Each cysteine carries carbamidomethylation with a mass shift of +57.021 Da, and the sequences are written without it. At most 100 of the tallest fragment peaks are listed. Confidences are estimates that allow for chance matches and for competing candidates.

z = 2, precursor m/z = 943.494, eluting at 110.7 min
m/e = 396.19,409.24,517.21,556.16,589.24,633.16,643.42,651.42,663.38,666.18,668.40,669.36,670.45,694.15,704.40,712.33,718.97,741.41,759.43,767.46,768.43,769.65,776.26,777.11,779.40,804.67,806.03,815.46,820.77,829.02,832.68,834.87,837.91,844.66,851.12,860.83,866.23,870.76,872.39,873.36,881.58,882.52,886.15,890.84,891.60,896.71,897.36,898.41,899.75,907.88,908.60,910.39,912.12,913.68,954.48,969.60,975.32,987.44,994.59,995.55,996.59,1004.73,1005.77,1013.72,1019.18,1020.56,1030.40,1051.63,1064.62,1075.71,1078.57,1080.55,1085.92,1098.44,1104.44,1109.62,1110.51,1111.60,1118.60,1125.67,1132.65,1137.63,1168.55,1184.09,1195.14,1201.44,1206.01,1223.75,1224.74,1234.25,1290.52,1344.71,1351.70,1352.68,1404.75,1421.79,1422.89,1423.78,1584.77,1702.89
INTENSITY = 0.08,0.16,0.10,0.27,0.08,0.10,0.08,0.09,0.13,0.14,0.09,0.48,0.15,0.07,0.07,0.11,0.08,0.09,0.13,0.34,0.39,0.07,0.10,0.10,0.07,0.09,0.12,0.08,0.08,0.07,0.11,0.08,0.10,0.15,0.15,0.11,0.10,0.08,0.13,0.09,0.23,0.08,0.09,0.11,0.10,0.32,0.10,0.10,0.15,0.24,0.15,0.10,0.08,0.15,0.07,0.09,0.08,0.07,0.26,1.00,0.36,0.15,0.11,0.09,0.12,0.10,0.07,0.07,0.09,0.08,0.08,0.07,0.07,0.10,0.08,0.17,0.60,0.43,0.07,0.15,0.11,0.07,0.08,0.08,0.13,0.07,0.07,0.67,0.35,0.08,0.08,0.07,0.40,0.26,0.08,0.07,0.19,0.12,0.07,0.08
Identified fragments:
m/z 409.24: y3
m/z 669.36: y5
m/z 768.43: y6
m/z 881.58: y7
m/z 995.55: y9
m/z 1110.51: y10
m/z 1223.75: y11
m/z 1351.70: y12
m/z 1422.89: y13
m/z 663.38: b6
m/z 1118.60: b11
m/z 1404.75: y13-18
m/z 517.21: b5-18
m/z 759.43: b7-17
m/z 987.44: b10-18
m/z 556.16: y4 or y10^2
m/z 776.26: b7 or y14^2
m/z 670.45: y5 iso1
m/z 882.52: y7 iso1
m/z 996.59: y9 iso1
m/z 1111.60: y10 iso1
m/z 1224.74: y11 iso1
m/z 1352.68: y12 iso1
m/z 1423.78: y13 iso1
Ranked matches:
  SFTQAQLDGGLVLFSHR(+10.01): 0.99
Modified residues: a heavy SILAC label on R17 | Calculated mass: 1884.9722 Da | Intensity explained: 46% | Bond coverage: 9 of 16 | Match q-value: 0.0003 | From protein: Chondroitin sulfate proteoglycan 4 (CSPG4, Q6UVK1) | Measured neutral mass: 1884.973 Da

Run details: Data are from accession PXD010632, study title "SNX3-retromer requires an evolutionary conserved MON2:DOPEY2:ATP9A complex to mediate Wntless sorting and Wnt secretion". The biological source of the sample is Homo sapiens. Sample conditions: strain: RPE-1; material: cell lysate; extract: GFP nanotrap immunoprecipitation; silac channels: GFP (light), GFP-SNX3 (medium), GFP-SNX12 (heavy). Enzymatic digestion was performed using trypsin. How were the spectra acquired? On LTQ Orbitrap Velos, using CID. Fragment m/z values are accurate only to about 0.5.